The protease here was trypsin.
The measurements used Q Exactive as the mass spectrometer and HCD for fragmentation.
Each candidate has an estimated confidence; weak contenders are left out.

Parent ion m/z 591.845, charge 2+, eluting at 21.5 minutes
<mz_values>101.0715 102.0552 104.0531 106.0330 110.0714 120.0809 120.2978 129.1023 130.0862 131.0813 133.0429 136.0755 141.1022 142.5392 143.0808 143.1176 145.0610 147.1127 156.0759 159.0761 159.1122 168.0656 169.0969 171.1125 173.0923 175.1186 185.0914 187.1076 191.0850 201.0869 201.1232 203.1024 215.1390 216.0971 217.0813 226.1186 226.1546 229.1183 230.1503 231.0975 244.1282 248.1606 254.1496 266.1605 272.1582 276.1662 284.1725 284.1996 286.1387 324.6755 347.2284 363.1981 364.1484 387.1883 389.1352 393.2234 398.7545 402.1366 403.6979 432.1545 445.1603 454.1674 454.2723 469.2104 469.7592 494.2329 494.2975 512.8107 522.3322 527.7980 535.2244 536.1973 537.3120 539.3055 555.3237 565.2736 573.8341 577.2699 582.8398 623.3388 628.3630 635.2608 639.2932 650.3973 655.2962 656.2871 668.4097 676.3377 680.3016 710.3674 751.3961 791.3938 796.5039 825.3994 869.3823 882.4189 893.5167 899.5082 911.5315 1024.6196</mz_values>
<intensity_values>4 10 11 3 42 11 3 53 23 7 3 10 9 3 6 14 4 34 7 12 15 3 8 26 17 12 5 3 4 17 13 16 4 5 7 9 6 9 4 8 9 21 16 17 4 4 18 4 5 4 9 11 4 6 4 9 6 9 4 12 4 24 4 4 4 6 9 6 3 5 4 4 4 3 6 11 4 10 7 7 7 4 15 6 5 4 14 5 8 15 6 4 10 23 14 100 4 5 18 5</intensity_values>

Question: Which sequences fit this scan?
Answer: GTIDKLTGLHK
Probability: 0.99

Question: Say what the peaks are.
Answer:
110.0714	immonium H
129.1023	y1-H2O
130.0862	y1-NH3
131.0813	a2
147.1127	y1
159.0761	b2
254.1496	b3-H2O
266.1605	y2-H2O
272.1582	b3
284.1725	y2
387.1883	b4
398.7545	y7 2+
454.2723	y4
512.8107	y9 2+
537.3120	y5-H2O
555.3237	y5
582.8398	parent-H2O 2+
628.3630	b6
650.3973	y6-H2O
668.4097	y6
796.5039	y7
893.5167	y8-H2O
899.5082	b9
911.5315	y8
1024.6196	y9

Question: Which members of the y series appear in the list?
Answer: y1, y2, y4, y5, y6, y7, y8 and y9.

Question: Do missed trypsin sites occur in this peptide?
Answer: 1 skipped, after K5.

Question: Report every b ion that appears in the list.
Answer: b2, b3, b4, b6 and b9.

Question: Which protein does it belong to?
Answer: Lumican (lum, A0A1S3N0Y4), residues 130 to 140; number of other genes with the same peptide: 1.